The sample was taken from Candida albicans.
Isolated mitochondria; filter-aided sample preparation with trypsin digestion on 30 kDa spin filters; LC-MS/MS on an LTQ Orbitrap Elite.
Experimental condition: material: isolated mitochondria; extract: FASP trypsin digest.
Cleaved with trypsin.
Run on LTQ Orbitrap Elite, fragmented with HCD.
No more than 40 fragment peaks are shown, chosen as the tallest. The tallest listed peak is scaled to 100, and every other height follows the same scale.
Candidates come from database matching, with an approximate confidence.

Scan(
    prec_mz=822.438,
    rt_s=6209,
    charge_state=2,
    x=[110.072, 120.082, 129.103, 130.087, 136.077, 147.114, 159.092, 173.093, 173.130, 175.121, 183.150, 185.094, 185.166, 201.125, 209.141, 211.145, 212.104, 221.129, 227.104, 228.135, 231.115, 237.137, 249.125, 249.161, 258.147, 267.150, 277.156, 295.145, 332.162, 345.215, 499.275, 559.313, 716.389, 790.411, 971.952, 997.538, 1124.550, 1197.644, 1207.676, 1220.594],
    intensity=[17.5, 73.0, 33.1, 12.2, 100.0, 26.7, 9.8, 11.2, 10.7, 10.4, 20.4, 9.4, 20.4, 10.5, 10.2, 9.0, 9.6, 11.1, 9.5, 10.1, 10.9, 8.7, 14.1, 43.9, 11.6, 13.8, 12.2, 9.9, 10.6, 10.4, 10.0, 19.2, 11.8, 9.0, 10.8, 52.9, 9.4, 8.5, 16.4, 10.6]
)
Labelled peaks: y1 +K 147.114; y5 559.313; y9 997.538; y9(2+) 499.275; y11 +PI 1207.676; b2 +FT 249.125; y1-H2O 129.103; y1-NH3 130.087; b2-H2O 231.115; b3-H2O 332.162; a2 221.129; imm. F 120.082
Best hit: FTTSPIPNLNPDSLK
Confidence: 90%
Alternatives: nothing close
Matched intensity: 40% | Cleavages seen: 5 of 14 | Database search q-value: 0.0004 | Protein match: ER membrane protein complex subunit 10 (CAALFM_CR10130WA, A0A1D8PU54) | Protein positions: 150-164 | Species: Candida albicans | Neutral mass: 1642.861 Da